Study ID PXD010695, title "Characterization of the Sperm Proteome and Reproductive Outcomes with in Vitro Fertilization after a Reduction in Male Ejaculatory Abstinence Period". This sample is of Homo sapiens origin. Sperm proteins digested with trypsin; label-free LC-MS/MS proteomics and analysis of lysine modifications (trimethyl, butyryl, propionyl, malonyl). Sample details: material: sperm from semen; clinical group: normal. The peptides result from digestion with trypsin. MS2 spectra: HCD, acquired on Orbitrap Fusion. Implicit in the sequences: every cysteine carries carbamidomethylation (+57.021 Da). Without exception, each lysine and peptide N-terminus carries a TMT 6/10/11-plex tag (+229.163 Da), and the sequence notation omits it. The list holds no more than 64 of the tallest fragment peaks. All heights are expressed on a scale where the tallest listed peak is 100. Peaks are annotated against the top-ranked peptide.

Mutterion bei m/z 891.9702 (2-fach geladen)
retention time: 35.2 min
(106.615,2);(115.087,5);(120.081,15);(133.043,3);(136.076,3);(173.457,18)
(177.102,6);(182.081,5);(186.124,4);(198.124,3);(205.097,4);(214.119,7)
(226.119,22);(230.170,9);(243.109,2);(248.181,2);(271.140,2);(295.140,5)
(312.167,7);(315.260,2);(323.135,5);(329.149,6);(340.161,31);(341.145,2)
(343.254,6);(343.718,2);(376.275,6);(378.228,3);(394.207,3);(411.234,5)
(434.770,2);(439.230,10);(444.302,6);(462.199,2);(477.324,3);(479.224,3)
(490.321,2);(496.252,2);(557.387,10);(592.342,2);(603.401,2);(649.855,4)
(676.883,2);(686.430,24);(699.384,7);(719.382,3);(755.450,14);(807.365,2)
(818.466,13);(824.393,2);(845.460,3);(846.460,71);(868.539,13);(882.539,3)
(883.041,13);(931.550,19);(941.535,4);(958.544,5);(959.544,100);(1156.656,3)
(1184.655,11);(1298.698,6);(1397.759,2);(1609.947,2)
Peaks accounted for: immonium F at 120.081; immonium C(cam) at 133.043; immonium Y at 136.076; int. GF-CO at 177.102; y1 at 182.081; int. NV-CO at 186.124; int. PQ-CO at 198.124; int. GF at 205.097; int. NV at 214.119; int. PQ at 226.119; cleaved tag at 230.170; int. QN at 243.109; int. NVG at 271.140; a1 at 315.260; y2 at 329.149; int. PQN at 340.161; b1 at 343.254; int. PQNV at 439.230; b2 at 444.302; int. PQNVG at 496.252; b3 at 557.387; b4 at 686.430; y7-NH3 at 807.365; a5 at 818.466; y7 at 824.393; b5 at 846.460; a6 at 931.550; b6-H2O at 941.535; b6 at 959.544; a8 at 1156.656; b8 at 1184.655; b9 at 1298.698; b10 at 1397.759
Putative peptide: ITLECLPQNVGFY
Reliability: 0.99
Alternative assignments: none
PTMs: only the fixed ones; Molecular formula: C79[13C]4H128N17[15N]O23S; Theoretical neutral mass: 1781.9225 Da; Explained intensity: 73%; Bonds covered: 11 of 12; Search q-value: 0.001; Protein's organism: Homo sapiens; Peptide ends: one end was not made by the enzyme; Stretches of unproven order: P7-Q8